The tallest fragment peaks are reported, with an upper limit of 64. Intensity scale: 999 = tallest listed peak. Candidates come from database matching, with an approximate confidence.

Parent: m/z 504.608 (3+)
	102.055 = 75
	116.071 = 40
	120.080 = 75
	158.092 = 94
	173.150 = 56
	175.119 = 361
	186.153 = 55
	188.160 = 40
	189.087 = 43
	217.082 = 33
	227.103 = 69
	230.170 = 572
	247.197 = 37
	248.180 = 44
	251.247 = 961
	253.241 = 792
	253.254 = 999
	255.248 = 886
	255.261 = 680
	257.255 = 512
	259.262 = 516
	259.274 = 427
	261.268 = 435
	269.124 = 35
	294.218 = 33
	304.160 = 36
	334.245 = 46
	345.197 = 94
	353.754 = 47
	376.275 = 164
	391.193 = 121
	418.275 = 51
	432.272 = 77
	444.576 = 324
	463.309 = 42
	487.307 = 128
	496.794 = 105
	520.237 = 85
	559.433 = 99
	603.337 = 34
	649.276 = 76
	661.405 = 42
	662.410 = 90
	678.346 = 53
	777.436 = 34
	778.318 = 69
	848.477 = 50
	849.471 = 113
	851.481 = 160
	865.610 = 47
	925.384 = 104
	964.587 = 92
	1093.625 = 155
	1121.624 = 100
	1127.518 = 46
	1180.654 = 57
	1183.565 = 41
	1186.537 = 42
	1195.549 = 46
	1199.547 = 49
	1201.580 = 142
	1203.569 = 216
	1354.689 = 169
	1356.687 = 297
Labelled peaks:
y1	175.119
y2	304.160
y3	391.193
y4	520.237
y5	649.276
y6	778.318
y7	925.384
b1++	294.218
b3++	432.272
b4++	496.794
b5	1121.624
y1-NH3	158.092
a1	559.433
a5	1093.625
imm. E	102.055
imm. F	120.080
intact tag	230.170
Proposed sequence: (+229.16)-K(+229.16)FEEESER (confidence 90%)
Molecular formula: C60[13C]8H108N14[15N]2O22 | Theoretical neutral mass: 1510.8033 Da | Matched intensity: 19% | Backbone bonds with an ion: 7 of 7 | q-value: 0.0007 | Neutral mass: 1510.802 Da

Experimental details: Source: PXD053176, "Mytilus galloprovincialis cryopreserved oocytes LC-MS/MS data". Derived from Mytilus galloprovincialis. Experimental condition: material: oocytes; multiplexed conditions: seawater control, DMSO 1.5 M, ethylene glycol 1.5 M, each cryoprotectant with flash freezing or monitored slow freezing; fraction: 1. enzyme=trypsin. Mass spectrometer: LTQ Orbitrap Elite.